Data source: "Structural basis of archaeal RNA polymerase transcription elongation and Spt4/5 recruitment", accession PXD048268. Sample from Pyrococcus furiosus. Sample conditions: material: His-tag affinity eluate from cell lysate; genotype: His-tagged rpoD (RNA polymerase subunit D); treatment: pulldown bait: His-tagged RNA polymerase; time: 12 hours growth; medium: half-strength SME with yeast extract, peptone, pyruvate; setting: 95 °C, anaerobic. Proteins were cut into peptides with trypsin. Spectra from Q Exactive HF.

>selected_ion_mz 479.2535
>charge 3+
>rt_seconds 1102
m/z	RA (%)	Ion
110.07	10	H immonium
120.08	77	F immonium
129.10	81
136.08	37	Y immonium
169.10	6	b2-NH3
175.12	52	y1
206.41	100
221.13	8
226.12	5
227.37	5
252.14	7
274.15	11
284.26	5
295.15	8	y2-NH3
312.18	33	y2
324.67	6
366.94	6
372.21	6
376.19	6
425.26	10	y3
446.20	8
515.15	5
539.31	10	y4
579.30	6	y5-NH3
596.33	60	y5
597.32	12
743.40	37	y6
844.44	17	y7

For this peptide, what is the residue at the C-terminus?
That is arginine (R).

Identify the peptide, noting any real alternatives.
KGDKYTFGNIHR, very high, 99%